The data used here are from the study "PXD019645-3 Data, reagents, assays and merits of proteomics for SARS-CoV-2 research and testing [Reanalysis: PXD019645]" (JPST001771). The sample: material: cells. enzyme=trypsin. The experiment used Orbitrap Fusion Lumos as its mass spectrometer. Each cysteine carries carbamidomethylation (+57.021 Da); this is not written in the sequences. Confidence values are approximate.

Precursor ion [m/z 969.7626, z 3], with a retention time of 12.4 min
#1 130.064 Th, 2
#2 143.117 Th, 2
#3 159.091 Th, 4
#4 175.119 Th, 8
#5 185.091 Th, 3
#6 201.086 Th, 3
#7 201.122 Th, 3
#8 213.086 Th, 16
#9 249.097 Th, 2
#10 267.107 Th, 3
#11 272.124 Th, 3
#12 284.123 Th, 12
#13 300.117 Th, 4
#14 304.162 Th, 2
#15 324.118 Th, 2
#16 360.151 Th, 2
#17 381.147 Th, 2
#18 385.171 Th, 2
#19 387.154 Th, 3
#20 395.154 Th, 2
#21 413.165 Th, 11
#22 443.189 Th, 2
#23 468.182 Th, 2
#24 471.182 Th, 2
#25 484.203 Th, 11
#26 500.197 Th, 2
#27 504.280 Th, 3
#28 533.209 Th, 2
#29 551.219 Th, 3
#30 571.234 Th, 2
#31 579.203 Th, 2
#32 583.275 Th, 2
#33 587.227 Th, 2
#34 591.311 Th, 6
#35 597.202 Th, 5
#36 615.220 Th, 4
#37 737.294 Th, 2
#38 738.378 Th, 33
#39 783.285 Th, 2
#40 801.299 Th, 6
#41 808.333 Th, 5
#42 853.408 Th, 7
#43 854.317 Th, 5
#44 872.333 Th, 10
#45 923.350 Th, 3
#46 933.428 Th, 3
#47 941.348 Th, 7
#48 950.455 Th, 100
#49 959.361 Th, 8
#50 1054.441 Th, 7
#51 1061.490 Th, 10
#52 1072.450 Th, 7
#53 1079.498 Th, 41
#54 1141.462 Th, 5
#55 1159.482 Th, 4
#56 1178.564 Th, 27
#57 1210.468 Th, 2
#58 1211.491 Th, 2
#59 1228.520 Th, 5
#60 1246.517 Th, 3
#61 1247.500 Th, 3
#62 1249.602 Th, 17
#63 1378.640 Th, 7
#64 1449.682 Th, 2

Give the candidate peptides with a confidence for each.
1) EHNSM(ox)WASLSSPDAEAVEPDFSSIER - 0.99

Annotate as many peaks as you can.
mz,ion
175.12,y1+
304.16,y2+
504.28,y4+
591.31,y5+
738.38,y6+
853.41,y7+
950.46,y8+
1079.50,y9+
1178.56,y10+
1249.60,y11+
1378.64,y12+
1449.68,y13+
267.11,b2+
381.15,b3+
468.18,b4+
615.22,b5+
801.30,b6+
872.33,b7+
959.36,b8+
1072.45,b9+
1159.48,b10+
1246.52,b11+
933.43,y8-NH3+
1061.49,y9-H2O+
249.10,b2-H2O+
551.22,b5-CH4SO+
597.20,b5-H2O+
737.29,b6-CH4SO+
783.29,b6-H2O+
808.33,b7-CH4SO+
854.32,b7-H2O+
941.35,b8-H2O+
471.18,b8-H2O++
1054.44,b9-H2O+
1141.46,b10-H2O+
571.23,b10-H2O++
1228.52,b11-H2O+
587.23,a5+
185.09,internal SP
201.09,internal AE
201.12,internal SL
213.09,internal PD
272.12,internal SSP
284.12,internal PDA
300.12,internal SPD
413.17,internal PDAE
484.20,internal PDAEA
583.28,internal PDAEAV
159.09,imm. W